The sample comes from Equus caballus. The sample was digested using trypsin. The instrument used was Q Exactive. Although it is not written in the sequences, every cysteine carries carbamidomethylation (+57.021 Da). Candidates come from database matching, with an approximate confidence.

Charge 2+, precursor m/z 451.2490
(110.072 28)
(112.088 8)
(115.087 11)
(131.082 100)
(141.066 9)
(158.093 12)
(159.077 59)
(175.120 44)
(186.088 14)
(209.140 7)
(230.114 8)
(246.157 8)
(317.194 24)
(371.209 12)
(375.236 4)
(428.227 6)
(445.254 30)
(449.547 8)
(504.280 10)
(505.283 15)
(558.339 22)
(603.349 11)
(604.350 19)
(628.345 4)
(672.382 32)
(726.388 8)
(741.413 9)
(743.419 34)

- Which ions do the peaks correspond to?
  175.120  y1 +R
246.157  y2 +A
317.194  y3 +A
445.254  y4 +Q
558.339  y5 +L
672.382  y6 +N
743.419  y7 +A
159.077  b2 +SA
230.114  b3 +A
158.093  y1-NH3
428.227  y4-NH3
726.388  y7-NH3
141.066  b2-H2O
131.082  a2
186.088  AN internal
112.088  R-NH3 immonium

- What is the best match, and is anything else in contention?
  SAANLQAAR [0.99]